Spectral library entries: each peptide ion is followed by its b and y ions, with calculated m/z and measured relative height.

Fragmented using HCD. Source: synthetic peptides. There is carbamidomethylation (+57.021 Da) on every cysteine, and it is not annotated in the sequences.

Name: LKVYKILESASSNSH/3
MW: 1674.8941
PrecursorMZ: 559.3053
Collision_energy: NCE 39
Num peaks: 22
156.077 100 y(1)
242.186 27 b(2)
243.109 43 y(2)
266.112 1 y(5)^2+
316.710 1 b(5)^2+
341.255 17 b(3)
357.152 19 y(3)
444.184 28 y(4)
504.318 28 b(4)
531.216 39 y(5)
586.799 6 y(11)^2+
602.253 16 y(6)
632.413 8 b(5)
668.331 1 y(12)^2+
689.285 29 y(7)
717.865 2 y(13)^2+
745.497 5 b(6)
818.328 16 y(8)
931.412 20 y(9)
987.624 1 b(8)
1044.496 13 y(10)
1172.591 3 y(11)

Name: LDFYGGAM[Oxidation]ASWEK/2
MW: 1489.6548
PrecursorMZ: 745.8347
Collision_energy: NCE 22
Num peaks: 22
147.113 10 y(1)
229.118 22 b(2)
276.155 8 y(2)
376.187 53 b(3)
462.235 9 y(3)
476.713 1 y(9)^2+
539.250 14 b(4)
549.267 9 y(4)
558.245 14 y(10)^2+
596.271 7 b(5)
620.304 8 y(5)
631.779 57 y(11)^2+
653.293 2 b(6)
689.293 4 y(12)^2+
767.339 14 y(6)
871.365 2 b(8)
895.398 25 y(8)
952.419 100 y(9)
1115.483 44 y(10)
1215.514 2 b(11)
1262.551 12 y(11)
1377.578 4 y(12)

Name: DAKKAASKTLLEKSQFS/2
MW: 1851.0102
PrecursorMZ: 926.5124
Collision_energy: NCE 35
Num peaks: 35
106.050 12 y(1)
187.071 11 b(2)
253.118 26 y(2)
315.166 28 b(3)
381.177 11 y(3)
443.261 37 b(4)
451.259 2 b(9)^2+
468.209 8 y(4)
507.801 5 b(10)^2+
514.298 85 b(5)
564.343 6 b(11)^2+
585.336 52 b(6)
596.304 59 y(5)
628.864 22 b(12)^2+
672.367 36 b(7)
692.912 30 b(13)^2+
725.346 30 y(6)
736.428 25 b(14)^2+
769.433 14 y(14)^2+
800.457 100 b(15)^2+
800.462 100 b(8)
833.480 8 y(15)^2+
838.430 20 y(7)
873.991 47 b(16)^2+
901.510 11 b(9)
951.515 10 y(8)
1014.594 22 b(10)
1052.562 12 y(9)
1127.678 31 b(11)
1180.657 10 y(10)
1256.721 26 b(12)
1267.689 13 y(11)
1338.726 11 y(12)
1384.816 8 b(13)
1409.763 14 y(13)